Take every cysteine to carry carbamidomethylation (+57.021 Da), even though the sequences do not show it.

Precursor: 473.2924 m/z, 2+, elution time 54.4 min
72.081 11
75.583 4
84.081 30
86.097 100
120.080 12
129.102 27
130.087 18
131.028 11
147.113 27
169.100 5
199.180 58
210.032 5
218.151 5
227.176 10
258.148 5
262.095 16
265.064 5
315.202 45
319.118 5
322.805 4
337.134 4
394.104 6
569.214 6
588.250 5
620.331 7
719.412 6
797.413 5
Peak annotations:
147.113: y1+ +K
218.151: y2+ +A
315.202: y3+ +P
719.412: y7+
227.176: b2+ +II
129.102: y1-H2O+
130.087: y1-NH3+
199.180: a2+
169.100: internal-PA
258.148: internal-VGT
72.081: imm(V)
84.081: imm(K-NH3)
86.097: imm(L/I)
120.080: imm(F)
Peptide candidates:
1) IIVGTFPAK [firm, 99%]
Elemental formula: C46H76N10O11
Precursor error: +0.8 ppm
Share of listed intensity explained: 81%
Cleavages seen: 4 of 8
Source protein: THUMP domain-containing protein (SP_0373, A0A0H2UNG1)
Protein positions: 61-69
Neutral mass: 944.570 Da
Residues the ladder does not order: V3-F6

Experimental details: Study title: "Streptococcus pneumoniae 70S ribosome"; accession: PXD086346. Biological source: Streptococcus pneumoniae TIGR4. Experimental condition: strain: TIGR4; material: purified 70S ribosome; extract: in-gel trypsin digest, three gel slices. Peptides were generated by digestion with trypsin. Analysis was carried out on Q Exactive HF.